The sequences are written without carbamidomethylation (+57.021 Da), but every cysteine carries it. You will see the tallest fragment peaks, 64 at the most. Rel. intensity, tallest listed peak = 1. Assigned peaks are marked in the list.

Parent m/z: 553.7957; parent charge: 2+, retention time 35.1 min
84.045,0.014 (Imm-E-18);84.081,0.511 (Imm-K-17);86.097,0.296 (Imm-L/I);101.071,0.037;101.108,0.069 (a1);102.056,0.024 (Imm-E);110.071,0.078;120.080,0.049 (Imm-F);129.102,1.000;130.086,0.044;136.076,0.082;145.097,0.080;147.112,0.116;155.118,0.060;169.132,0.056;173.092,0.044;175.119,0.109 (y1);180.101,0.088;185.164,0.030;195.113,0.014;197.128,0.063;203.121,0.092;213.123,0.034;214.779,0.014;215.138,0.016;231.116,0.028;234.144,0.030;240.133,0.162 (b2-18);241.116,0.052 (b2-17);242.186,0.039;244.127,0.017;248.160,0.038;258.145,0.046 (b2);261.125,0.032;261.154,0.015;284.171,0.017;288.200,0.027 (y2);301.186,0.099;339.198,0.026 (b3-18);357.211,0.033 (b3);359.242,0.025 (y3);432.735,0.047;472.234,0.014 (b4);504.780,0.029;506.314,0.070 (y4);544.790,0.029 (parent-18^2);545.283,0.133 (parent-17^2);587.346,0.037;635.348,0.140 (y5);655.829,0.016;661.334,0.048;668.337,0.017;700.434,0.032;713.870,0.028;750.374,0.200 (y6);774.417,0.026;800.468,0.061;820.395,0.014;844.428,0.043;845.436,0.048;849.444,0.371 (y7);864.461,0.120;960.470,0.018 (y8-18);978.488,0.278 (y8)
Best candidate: KEVDEFALR (near certain)
Elemental formula: C49H79N13O16; Monoisotopic mass: 1105.5768 Da; Precursor error: +0.1 ppm; Matched intensity: 49%; Bonds covered: 8 of 8; Source protein: Uncharacterized protein (100115937, A0A7M7GG25); Location: 179-187; Taxon: Nasonia vitripennis; Observed mass: 1105.577 Da; Stretches of unproven order: none

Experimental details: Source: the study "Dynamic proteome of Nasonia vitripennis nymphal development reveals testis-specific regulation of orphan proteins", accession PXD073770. This one is from Nasonia vitripennis. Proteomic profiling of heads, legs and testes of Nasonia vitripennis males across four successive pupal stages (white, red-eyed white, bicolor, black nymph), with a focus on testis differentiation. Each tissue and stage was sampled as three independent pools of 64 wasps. The enzyme used for digestion was trypsin. Which instrument? Q Exactive HF.